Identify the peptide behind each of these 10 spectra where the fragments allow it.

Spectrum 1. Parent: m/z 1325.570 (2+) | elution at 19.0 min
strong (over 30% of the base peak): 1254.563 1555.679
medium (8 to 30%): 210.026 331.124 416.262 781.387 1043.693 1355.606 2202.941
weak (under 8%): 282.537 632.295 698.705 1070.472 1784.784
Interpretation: SSSSVTTSETQPCTPSSSDYSDLQR
P(correct): 0.90
Modified residues: none
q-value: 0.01
Annotated peaks:
* 1555.679 = y14
* 1254.563 = y11
* 781.387 = y6
* 416.262 = y3
* 1355.606 = y12
* 331.124 = b4-H2O
* 2202.941 = y20
* 1784.784 = y16
* 1070.472 = y9
* 632.295 = b7-H2O

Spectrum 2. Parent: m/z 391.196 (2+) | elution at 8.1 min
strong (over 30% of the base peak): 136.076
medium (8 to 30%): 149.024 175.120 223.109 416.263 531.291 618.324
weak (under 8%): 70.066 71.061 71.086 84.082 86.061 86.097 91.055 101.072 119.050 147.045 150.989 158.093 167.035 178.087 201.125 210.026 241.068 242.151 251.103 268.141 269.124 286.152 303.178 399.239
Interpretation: YSLEGGR
P(correct): 0.35
Lower-ranked matches: YSLGDAR - 0.20; another sequence or form - 0.45
More than one sequence is compatible with the scan.
Annotated peaks (first sequence):
* 136.076 = imm Y
* 618.324 = y6
* 223.109 = a2
* 175.120 = y1
* 531.291 = y5
* 86.097 = imm L/I
* 251.103 = b2
* 201.125 = internal-SL
* 158.093 = y1-NH3

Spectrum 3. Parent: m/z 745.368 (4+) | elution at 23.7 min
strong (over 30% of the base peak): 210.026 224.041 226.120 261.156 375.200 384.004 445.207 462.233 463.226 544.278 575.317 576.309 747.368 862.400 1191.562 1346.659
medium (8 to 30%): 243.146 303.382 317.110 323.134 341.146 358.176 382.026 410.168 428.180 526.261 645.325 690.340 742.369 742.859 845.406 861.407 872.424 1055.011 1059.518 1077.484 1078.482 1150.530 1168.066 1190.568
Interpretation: unidentified

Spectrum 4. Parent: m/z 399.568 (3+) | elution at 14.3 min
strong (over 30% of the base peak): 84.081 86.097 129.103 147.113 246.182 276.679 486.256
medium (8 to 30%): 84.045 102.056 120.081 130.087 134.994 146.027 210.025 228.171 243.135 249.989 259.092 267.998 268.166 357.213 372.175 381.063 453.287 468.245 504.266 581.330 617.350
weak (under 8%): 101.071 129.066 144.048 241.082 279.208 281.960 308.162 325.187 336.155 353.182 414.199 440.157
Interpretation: unidentified

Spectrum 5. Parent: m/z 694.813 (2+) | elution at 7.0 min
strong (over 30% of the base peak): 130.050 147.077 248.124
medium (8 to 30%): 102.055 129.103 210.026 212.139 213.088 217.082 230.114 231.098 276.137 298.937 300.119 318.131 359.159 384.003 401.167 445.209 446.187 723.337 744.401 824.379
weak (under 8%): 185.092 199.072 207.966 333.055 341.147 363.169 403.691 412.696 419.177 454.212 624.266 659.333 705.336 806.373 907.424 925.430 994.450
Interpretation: M(ox)KSSSSVTTSETQ
P(correct): 0.99
Modified residues: oxidation on M1
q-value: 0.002
Annotated peaks:
* 248.124 = y2
* 147.077 = y1
* 130.050 = y1-NH3
* 723.337 = b7
* 231.098 = y2-NH3
* 230.114 = y2-H2O
* 276.137 = b2
* 824.379 = b8
* 300.119 = internal-TSE-H2O
* 318.131 = internal-TSE
* 217.082 = internal-SE
* 446.187 = y4-H2O
* 102.055 = imm E
* 212.139 = b2-CH4SO
* 359.159 = y3-H2O
* 412.696 = b8²⁺
* 403.691 = b8-H2O²⁺
* 419.177 = internal-TTSE
* 454.212 = b9-H2O²⁺
* 925.430 = b9
* 659.333 = b7-CH4SO
* 806.373 = b8-H2O
* 624.266 = b6
* 363.169 = b3
* 907.424 = b9-H2O
* 994.450 = b10-H2O
* 199.072 = internal-SE-H2O

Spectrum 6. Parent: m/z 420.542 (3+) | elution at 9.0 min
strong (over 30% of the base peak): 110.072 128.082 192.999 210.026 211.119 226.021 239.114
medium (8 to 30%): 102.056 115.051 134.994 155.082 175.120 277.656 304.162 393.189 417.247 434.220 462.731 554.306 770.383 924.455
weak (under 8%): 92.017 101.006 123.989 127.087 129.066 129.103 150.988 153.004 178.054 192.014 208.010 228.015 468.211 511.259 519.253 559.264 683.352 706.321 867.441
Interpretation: no confident match

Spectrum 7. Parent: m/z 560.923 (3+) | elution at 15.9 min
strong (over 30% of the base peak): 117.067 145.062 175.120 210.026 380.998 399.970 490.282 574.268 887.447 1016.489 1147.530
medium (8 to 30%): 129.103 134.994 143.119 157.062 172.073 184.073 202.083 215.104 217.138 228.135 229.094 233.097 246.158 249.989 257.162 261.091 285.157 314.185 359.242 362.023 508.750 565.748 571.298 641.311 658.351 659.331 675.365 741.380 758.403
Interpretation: SGGGGLMEEM(cam)NAMLAR
P(correct): 0.10
Lower-ranked matches: SGGGGLME(cam)EMNAMLAR - 0.10; SGGGGLMEE(cam)MNAMLAR - 0.10; another sequence or form - 0.70
The fragments leave the site open.
Annotated peaks (first sequence):
* 145.062 = b2
* 490.282 = y4
* 117.067 = a2
* 175.120 = y1
* 202.083 = b3
* 359.242 = y3
* 246.158 = y2
* 675.365 = y6
* 172.073 = internal-GGG
* 228.135 = internal-GGL
* 184.073 = b3-H2O
* 229.094 = internal-GGGG
* 285.157 = internal-GGGL

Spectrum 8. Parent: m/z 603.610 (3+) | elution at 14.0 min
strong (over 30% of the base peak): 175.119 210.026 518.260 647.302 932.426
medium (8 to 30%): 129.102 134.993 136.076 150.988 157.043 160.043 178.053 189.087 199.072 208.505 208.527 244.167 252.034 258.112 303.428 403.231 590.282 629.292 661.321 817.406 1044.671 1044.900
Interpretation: KSSTGEASEN(deam)GLEDIDR
P(correct): 0.90
Modified residues: deamidation on N10
Annotated peaks:
* 647.302 = y5
* 518.260 = y4
* 175.119 = y1
* 932.426 = y8
* 403.231 = y3
* 817.406 = y7
* 661.321 = b7
* 590.282 = b6
* 629.292 = y5-H2O
* 189.087 = internal-ST
* 258.112 = internal-GEA

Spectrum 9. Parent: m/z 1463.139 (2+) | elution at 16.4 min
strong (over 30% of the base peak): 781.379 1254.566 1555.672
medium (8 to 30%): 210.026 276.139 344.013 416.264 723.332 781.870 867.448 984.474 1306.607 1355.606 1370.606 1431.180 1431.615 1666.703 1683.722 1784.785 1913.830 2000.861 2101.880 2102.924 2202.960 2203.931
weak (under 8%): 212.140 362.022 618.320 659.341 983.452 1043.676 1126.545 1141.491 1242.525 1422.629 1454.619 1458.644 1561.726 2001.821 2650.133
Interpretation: M(ox)KSSSSVTTSETQPCTPSSSDYSDLQR
P(correct): 0.99
Modified residues: oxidation on M1
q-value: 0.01
Annotated peaks:
* 1555.672 = y14
* 1254.566 = y11
* 781.379 = y6
* 2202.960 = y20
* 416.264 = y3
* 1784.785 = y16
* 1370.606 = b13
* 2000.861 = y18
* 1306.607 = b13-CH4SO
* 2101.880 = y19
* 1913.830 = y17
* 1355.606 = y12
* 1683.722 = y15
* 276.139 = b2
* 1666.703 = y15-NH3
* 723.332 = b7
* 618.320 = y5
* 983.452 = y8
* 1458.644 = y13
* 659.341 = b7-CH4SO
* 1141.491 = b11
* 212.140 = b2-CH4SO
* 1454.619 = precursor-NH3²⁺
* 2650.133 = y25

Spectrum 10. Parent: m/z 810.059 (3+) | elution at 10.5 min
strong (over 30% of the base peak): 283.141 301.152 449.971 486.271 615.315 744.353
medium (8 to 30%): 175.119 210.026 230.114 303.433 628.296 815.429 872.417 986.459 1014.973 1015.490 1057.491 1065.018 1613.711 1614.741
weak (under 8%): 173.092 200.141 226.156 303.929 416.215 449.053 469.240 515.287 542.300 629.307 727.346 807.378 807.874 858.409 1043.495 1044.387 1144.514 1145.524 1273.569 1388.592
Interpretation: ATQVGEKTPKDESANQEEPE(me)AR
P(correct): 0.85
Lower-ranked matches: another sequence or form - 0.15
Modified residues: methylation on E20
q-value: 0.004
Annotated peaks:
* 486.271 = y4
* 283.141 = b3-H2O
* 744.353 = y6
* 301.152 = b3
* 615.315 = y5
* 986.459 = y8
* 872.417 = y7
* 230.114 = internal-TQ
* 175.119 = y1
* 1057.491 = y9
* 1014.973 = y18²⁺
* 815.429 = b8
* 628.296 = internal-PKDESA
* 1145.524 = y10 M+1
* 1144.514 = y10
* 1273.569 = y11
* 416.215 = internal-GEKT
* 173.092 = b2
* 1388.592 = y12
* 807.874 = y14²⁺ M+1
* 469.240 = y4-NH3
* 807.378 = y14²⁺
* 226.156 = internal-PK

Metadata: Source species: Homo sapiens. Enzymatic digestion was performed using trypsin. Mass spectrometer Q Exactive HF, fragmentation HCD.